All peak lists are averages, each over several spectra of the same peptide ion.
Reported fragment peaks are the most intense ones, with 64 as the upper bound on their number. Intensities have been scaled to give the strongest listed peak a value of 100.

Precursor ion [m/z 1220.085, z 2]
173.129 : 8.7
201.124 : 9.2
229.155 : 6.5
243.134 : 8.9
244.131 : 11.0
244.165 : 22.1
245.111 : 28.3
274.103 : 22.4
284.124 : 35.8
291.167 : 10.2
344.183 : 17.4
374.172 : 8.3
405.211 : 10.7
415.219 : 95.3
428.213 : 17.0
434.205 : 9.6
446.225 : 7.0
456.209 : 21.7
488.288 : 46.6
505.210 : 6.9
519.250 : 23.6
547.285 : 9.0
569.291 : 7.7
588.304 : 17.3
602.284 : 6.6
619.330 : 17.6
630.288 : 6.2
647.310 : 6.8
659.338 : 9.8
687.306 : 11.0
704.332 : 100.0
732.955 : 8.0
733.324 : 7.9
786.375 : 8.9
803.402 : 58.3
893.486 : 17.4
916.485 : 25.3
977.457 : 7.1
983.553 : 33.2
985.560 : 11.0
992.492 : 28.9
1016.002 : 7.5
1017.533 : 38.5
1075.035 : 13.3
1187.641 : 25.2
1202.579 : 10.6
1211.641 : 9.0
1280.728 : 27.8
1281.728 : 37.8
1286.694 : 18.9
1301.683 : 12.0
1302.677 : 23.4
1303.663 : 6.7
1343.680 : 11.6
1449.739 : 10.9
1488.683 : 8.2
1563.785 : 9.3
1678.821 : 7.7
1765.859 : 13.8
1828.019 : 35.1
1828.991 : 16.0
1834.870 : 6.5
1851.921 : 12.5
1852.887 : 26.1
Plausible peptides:
#1 SISGEISSDNFN[Deamidated]GLTIVGQNNSGK, probable, 95%
Mods: deamidation on N12
Molecular formula: C101H163N29O41
Theoretical neutral mass: 2438.1561 Da
Matched intensity: 41%
Bond coverage: 16 of 23
Order taken from the database: S1-I2, S3-I6, G13-L14, S22-K24
Identified fragments:
m/z 704.332: y7
m/z 803.402: y8
m/z 1017.533: y10
m/z 1852.887: y18
m/z 916.485: y9
m/z 1187.641: y12
m/z 519.250: y5
m/z 1302.677: y13
m/z 274.103: internal SGE
m/z 456.209: b5-H2O
m/z 1765.859: y17
m/z 687.306: y7-NH3
m/z 1449.739: y14
m/z 405.211: y4
m/z 291.167: y3
m/z 1563.785: y15
m/z 201.124: b2
m/z 786.375: y8-NH3
m/z 173.129: a2
m/z 1678.821: y16
m/z 569.291: b6-H2O
m/z 647.310: y6
m/z 1303.663: y13 isotope
m/z 1834.870: y18-H2O
m/z 630.288: y6-NH3

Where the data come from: The sample was obtained from Escherichia coli. The experiment used HCD for fragmentation.